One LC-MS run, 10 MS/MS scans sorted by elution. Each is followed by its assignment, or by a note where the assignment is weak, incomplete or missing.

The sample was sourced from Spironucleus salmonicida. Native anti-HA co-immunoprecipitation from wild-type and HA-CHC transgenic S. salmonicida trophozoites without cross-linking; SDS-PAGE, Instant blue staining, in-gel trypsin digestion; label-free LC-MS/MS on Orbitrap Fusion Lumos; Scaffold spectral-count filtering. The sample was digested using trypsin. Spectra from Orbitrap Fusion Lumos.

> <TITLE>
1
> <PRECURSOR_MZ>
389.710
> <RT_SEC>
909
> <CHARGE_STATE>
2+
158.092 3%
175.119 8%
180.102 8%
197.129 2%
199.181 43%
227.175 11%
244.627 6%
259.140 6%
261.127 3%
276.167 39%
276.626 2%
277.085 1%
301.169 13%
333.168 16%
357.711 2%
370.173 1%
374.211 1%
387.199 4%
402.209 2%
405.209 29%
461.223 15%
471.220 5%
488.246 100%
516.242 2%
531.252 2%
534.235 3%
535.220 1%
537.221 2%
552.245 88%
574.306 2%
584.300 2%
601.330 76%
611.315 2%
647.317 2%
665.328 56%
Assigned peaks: no ion series assigned
Rank 1: no reliable match
Measured neutral mass: 777.405 Da

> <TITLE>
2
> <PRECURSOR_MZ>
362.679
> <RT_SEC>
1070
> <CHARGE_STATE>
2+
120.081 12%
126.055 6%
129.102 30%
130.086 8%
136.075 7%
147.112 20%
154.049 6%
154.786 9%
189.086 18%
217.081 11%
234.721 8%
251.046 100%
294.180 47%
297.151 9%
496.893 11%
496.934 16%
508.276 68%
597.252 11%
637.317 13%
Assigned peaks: no ion series assigned
Rank 1: unidentified
Measured neutral mass: 723.343 Da

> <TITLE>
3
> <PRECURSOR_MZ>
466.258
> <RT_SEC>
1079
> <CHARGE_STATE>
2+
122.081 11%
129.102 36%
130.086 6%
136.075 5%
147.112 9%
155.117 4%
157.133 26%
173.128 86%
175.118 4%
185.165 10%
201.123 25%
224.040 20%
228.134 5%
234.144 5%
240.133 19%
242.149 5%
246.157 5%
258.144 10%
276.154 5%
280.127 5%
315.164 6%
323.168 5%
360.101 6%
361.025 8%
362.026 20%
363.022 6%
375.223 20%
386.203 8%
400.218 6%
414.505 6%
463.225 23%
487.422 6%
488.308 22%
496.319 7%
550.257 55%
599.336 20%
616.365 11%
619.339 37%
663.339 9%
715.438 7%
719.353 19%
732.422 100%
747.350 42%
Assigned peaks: 147.11 y1; 276.15 y2; 375.22 y3; 488.31 y4; 616.37 y5; 715.44 y6; 129.10 y1-18; 130.09 y1-17; 258.14 y2-18; 599.34 y5-17
Rank 1: ESVQIVEK
ID confidence: strong, 90%
Alternatives: none close
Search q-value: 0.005
Protein: Uncharacterized protein (SS50377_14367, V6LNH9)
Measured neutral mass: 930.501 Da

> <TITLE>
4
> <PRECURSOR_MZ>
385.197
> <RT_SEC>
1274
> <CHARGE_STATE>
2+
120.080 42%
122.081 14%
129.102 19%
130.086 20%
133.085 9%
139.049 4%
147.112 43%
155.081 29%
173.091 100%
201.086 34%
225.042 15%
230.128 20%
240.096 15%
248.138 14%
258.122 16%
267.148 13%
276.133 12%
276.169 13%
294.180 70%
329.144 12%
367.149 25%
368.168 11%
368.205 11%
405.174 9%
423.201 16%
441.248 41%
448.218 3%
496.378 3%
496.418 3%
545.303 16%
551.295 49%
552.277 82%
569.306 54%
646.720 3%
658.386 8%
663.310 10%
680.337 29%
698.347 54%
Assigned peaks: no ion series assigned
Rank 1: not identified
Measured neutral mass: 768.379 Da

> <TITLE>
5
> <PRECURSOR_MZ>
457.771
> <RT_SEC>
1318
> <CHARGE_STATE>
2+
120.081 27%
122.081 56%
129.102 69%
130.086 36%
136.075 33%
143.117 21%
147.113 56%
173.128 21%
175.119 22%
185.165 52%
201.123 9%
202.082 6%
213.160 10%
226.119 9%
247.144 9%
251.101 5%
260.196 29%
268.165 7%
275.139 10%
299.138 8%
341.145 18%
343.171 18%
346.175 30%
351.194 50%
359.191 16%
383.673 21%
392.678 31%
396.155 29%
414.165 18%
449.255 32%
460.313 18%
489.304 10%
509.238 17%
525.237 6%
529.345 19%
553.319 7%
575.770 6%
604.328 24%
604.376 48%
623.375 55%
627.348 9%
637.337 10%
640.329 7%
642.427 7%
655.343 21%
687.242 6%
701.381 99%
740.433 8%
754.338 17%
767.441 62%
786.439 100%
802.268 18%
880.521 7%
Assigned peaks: 147.11 y1; 260.20 y2; 460.31 y4; 623.38 y5; 786.44 y6; 655.34 b5; 129.10 y1-18; 130.09 y1-17; 275.14 b2-17; 525.24 b4-17; 637.34 b5-18; 627.35 a5; 449.26 precursor-17^2; 396.16 YYS-18 internal; 414.17 YYS internal; 136.08 immonium Y
Rank 1: KYYSLLK
ID confidence: strong, 95%
Alternatives: none close
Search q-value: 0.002
Measured neutral mass: 913.527 Da

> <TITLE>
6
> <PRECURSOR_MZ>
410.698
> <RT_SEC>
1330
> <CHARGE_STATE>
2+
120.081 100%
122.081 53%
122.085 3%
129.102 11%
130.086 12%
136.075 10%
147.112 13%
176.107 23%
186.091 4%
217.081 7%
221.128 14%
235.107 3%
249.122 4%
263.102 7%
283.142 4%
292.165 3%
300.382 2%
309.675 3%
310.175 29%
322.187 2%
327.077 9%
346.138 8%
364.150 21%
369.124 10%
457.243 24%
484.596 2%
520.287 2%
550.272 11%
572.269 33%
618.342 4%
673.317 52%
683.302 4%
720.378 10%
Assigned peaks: no ion series assigned
Rank 1: unassigned
Measured neutral mass: 819.381 Da

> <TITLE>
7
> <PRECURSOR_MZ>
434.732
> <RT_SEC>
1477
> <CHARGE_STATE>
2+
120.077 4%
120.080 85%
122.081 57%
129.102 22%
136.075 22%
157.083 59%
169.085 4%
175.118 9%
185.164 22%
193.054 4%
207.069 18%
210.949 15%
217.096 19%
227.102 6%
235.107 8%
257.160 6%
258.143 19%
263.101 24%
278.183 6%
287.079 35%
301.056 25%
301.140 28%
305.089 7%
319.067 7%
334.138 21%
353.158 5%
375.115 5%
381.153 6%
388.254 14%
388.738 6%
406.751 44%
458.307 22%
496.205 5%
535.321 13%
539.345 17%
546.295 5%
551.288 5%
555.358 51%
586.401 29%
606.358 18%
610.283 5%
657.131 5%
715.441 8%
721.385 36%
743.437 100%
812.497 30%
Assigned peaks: 388.25 y3; 535.32 y4; 606.36 y5; 721.39 y6; 263.10 b2; 334.14 b3; 129.10 y1-18; 257.16 y2-18; 258.14 y2-17; 235.11 a2; 120.08 immonium F
Rank 1: FDAFLQK
ID confidence: moderate, 75%
Alternatives: something else, very weak, 25%
Measured neutral mass: 867.449 Da

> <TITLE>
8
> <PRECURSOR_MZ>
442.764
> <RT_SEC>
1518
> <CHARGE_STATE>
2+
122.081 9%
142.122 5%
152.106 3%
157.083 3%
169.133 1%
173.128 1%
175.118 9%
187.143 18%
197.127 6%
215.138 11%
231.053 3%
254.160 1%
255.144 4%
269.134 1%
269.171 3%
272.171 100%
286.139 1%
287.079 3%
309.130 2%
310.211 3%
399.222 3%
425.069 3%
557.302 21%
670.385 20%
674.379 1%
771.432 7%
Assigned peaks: 175.12 y1; 272.17 y2; 557.30 y5; 670.39 y6; 771.43 y7; 215.14 b2; 254.16 y2-18; 255.14 y2-17; 197.13 b2-18; 310.21 b3-18; 187.14 a2; 286.14 GLD internal; 399.22 IGLD internal
Rank 1: LTIGLDPR
ID confidence: strong, 95%
Alternatives: none close
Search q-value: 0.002
Protein: Protein kinase domain-containing protein (SS50377_18364, V6LC62)
Measured neutral mass: 883.513 Da

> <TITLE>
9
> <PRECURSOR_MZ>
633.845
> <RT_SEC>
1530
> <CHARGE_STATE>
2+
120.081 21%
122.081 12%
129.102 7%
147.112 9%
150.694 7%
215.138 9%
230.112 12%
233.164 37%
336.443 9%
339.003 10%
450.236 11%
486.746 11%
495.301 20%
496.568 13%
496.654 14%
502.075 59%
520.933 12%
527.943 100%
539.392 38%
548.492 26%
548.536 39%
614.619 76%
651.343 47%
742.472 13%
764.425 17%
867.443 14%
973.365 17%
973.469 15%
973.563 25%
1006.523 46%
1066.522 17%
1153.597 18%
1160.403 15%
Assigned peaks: 147.11 y1; 651.34 y5; 764.43 y6; 1006.52 y8; 1153.60 y9; 129.10 y1-18; 233.16 a2; 120.08 immonium F
Rank 1: IFNQLVNYQK
ID confidence: strong, 90%
Alternatives: none close
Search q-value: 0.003
Protein: Uncharacterized protein (SS50377_19235, V6LAM0)
Measured neutral mass: 1265.675 Da

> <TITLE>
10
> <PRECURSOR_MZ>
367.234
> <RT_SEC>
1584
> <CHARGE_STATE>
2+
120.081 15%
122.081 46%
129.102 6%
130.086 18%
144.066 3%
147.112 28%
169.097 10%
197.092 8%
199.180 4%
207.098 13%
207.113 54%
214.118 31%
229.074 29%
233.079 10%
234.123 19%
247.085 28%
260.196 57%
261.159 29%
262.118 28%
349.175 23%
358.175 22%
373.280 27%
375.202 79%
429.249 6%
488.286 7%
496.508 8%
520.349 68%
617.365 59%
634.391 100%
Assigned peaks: no ion series assigned
Rank 1: no peptide assigned
Measured neutral mass: 732.453 Da